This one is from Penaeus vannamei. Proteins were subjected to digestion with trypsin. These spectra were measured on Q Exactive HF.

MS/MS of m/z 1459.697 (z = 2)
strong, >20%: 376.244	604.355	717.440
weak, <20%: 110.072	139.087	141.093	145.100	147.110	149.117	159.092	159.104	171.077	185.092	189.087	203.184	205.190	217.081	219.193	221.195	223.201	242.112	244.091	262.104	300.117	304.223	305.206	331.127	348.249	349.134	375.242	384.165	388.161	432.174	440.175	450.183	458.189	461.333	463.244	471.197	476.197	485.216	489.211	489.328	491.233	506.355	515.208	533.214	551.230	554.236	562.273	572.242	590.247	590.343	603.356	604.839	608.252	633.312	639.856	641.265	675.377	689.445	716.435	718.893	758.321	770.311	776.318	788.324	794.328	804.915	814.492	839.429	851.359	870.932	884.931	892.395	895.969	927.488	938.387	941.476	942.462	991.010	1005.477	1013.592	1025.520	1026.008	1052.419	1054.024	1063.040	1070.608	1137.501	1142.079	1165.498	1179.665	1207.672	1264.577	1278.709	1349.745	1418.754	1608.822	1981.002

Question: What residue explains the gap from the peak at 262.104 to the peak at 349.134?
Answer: Peak-to-peak difference 87.030; matches serine (S), residue mass 87.032.

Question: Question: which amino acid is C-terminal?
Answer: Glycine [G].

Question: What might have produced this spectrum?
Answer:
* [+304.2054]-AIDIPAQGHAASGDC[+57.0215]IVSGWGTTSEGG - confident, 99%

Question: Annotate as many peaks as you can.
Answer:
* 110.072 = H immonium
* 159.092 = W immonium
* 171.077 = internal-TS-18
* 189.087 = internal-TS
* 217.081 = internal-SE
* 244.091 = y3-18
* 262.104 = y3
* 331.127 = y4-18
* 348.249 = a1
* 349.134 = y4
* 376.244 = b1
* 388.161 = internal-SGWG
* 432.174 = y5-18
* 450.183 = y5
* 461.333 = a2
* 489.328 = b2
* 491.233 = internal-PAQGH
* 533.214 = y6-18
* 551.230 = y6
* 562.273 = internal-PAQGHA
* 590.247 = y7-18
* 604.355 = b3
* 608.252 = y7
* 689.445 = a4
* 717.440 = b4
* 776.318 = y8-18
* 794.328 = y8
* 804.915 = b14^2+
* 814.492 = b5
* 851.359 = y9
* 884.931 = b15^2+
* 938.387 = y10
* 941.476 = b16^2+
* 991.010 = b17^2+
* 1013.592 = b7
* 1025.520 = b18-18^2+
* 1026.008 = b18-17^2+
* 1054.024 = b19-18^2+
* 1063.040 = b19^2+
* 1070.608 = b8
* 1207.672 = b9
* 1278.709 = b10
* 1349.745 = b11
* 1418.754 = b12-18
* 1608.822 = b14
* 1981.002 = b17

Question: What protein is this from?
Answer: Trypsin (C7M84_012957, A0A3R7M720), residues 144 to 170 (not unique: other genes encoding it, 6).

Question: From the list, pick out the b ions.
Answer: b1, b2, b3, b4, b5, b7, b8, b9, b10, b11, b14, b15, b16, b17 and b19.

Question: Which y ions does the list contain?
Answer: y3, y4, y5, y6, y7, y8, y9 and y10.